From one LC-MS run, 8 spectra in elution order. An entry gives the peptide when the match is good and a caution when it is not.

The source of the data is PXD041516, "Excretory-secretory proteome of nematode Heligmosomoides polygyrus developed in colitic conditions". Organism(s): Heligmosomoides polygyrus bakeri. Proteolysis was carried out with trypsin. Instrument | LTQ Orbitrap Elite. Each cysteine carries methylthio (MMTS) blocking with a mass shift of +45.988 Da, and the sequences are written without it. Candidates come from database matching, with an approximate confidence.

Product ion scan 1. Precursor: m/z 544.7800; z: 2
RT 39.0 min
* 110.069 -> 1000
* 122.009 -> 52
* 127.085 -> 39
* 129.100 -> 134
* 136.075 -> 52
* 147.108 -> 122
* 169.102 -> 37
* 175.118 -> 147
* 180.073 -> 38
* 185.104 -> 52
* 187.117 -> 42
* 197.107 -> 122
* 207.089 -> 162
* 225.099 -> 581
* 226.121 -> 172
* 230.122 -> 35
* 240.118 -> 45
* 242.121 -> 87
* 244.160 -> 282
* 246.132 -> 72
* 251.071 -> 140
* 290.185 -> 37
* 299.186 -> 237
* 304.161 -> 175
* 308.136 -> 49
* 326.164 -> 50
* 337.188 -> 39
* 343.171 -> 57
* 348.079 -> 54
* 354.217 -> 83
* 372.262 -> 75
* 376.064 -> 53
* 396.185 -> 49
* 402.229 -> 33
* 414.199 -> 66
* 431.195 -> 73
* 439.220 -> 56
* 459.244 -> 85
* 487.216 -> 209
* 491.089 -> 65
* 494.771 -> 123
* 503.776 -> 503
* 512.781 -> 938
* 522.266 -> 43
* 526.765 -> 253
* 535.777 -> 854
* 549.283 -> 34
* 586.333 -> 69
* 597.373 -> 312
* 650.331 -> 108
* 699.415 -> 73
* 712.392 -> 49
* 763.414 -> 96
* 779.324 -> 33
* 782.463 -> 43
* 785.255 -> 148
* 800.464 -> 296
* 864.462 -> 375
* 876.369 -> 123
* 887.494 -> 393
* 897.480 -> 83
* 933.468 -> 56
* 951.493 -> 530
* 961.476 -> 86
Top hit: unknown

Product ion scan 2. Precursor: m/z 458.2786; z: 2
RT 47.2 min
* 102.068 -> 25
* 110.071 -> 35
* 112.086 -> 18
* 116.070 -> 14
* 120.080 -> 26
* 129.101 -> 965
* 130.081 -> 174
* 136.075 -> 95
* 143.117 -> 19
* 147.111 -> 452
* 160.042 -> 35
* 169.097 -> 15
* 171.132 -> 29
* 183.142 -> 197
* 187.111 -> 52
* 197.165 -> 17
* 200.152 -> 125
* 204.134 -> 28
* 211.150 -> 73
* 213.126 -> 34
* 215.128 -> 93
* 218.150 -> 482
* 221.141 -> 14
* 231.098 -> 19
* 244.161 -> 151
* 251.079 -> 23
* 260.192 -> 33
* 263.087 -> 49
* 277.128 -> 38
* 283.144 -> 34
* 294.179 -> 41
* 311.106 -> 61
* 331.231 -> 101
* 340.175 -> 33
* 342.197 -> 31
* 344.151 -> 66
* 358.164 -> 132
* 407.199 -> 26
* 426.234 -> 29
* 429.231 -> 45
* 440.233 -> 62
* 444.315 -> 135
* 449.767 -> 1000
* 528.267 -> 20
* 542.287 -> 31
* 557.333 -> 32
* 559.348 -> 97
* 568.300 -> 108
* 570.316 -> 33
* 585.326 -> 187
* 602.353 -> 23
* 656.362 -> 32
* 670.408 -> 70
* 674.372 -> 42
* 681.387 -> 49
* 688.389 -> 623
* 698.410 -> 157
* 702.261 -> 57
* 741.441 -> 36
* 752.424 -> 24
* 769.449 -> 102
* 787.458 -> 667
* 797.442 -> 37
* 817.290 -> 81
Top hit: KDIIDALK
Conf.: 60%
Lower-ranked matches: something unlisted (40%)
Marked peaks:
* 129.101 = y1-H2O
* 147.111 = y1
* 260.192 = y2
* 331.231 = y3
* 429.231 = y4-NH3
* 449.767 = precursor-NH3(2+)
* 557.333 = a5
* 559.348 = y5
* 568.300 = b5-NH3
* 585.326 = b5
* 656.362 = b6
* 752.424 = b7-NH3
* 769.449 = b7
* 787.458 = y7

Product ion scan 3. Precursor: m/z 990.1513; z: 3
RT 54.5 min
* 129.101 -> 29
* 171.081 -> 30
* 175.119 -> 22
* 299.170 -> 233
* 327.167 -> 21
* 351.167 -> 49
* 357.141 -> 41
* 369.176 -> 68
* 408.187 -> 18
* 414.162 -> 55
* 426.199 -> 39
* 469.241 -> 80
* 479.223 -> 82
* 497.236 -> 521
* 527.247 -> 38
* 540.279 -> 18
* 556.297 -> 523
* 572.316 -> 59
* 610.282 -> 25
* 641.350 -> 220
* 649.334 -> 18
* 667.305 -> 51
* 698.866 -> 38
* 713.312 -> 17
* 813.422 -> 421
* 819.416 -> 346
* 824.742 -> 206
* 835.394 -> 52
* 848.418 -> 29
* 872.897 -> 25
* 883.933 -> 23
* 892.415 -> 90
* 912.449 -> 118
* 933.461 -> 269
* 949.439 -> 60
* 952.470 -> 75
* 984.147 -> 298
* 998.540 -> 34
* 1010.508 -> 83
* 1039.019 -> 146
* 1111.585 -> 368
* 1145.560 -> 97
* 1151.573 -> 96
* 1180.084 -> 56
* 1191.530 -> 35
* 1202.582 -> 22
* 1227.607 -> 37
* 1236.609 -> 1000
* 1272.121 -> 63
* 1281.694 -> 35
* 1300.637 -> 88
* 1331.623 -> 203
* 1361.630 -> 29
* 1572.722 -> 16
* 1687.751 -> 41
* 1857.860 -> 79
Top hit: no reliable match

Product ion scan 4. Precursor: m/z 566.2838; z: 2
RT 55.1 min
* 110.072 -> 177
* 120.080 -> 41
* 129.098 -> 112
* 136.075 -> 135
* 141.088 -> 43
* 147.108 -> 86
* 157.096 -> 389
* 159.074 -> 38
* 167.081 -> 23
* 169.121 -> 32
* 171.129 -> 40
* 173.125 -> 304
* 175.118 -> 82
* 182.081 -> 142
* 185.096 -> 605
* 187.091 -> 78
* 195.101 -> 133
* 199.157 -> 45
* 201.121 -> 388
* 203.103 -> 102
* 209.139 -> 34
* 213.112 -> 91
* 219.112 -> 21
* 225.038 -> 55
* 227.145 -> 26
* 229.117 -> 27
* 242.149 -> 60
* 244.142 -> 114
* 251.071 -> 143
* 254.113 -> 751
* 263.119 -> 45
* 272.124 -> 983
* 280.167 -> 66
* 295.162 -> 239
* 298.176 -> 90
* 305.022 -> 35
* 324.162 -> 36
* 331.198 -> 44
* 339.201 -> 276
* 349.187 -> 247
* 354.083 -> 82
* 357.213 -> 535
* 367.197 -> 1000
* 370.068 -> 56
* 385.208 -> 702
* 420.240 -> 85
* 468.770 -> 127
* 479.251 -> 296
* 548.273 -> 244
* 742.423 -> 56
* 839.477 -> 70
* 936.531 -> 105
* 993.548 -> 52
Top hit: unknown

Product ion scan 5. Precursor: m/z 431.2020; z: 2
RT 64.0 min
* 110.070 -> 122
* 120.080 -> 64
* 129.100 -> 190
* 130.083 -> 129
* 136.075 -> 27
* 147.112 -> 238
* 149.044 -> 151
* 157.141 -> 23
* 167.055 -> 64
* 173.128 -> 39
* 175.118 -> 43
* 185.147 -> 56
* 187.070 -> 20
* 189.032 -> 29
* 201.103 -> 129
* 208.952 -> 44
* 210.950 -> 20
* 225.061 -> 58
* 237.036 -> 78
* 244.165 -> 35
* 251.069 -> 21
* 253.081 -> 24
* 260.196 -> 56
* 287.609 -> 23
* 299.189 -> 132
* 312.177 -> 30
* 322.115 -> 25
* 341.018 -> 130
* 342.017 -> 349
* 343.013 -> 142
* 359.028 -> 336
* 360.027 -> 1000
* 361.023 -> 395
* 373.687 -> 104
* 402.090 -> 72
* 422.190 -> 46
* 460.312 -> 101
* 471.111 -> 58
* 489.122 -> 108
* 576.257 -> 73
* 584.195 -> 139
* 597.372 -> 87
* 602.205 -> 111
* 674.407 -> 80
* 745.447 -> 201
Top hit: DCHSLLK
Conf.: 95%
Marked peaks:
* 110.070 = immonium H
* 147.112 = y1
* 237.036 = a2
* 260.196 = y2
* 299.189 = y5(2+)
* 373.687 = y6(2+)
* 402.090 = b3
* 460.312 = y4
* 471.111 = b4-H2O
* 489.122 = b4
* 584.195 = b5-H2O
* 597.372 = y5
* 602.205 = b5

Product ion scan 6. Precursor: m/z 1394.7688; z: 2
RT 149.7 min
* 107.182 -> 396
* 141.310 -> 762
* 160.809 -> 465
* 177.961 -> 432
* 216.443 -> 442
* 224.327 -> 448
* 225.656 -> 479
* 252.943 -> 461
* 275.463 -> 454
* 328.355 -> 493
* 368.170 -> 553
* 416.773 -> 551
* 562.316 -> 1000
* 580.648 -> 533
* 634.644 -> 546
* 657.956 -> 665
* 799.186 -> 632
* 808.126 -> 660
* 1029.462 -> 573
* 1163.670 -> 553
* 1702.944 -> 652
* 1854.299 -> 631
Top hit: no confident match

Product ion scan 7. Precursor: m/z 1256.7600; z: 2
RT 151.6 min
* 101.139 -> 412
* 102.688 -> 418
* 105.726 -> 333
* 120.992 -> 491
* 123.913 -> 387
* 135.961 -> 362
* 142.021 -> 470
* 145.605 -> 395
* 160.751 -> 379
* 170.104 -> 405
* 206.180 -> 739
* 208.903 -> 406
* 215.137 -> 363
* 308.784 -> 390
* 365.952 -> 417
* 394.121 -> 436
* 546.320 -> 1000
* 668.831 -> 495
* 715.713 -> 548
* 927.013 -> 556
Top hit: no confident match

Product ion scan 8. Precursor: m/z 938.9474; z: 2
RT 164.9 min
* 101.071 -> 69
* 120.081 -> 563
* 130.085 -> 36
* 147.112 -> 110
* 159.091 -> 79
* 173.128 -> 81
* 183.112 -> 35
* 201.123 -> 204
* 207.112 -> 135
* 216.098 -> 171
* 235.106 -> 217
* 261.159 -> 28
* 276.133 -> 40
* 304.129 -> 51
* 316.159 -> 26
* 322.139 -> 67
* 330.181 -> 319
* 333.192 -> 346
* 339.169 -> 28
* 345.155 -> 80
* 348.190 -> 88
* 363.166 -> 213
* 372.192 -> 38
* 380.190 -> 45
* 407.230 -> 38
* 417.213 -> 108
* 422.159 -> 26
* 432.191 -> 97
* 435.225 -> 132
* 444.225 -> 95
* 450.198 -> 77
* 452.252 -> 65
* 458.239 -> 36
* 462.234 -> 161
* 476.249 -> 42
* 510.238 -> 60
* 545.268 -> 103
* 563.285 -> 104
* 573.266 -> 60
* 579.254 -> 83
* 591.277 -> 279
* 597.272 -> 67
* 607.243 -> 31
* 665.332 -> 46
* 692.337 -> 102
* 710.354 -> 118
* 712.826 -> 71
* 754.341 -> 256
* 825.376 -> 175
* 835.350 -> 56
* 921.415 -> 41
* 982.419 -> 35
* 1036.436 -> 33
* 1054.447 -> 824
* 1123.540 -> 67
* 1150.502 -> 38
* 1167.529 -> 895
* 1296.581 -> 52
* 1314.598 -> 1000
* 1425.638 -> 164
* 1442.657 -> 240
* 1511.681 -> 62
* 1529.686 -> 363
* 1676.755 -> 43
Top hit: no confident match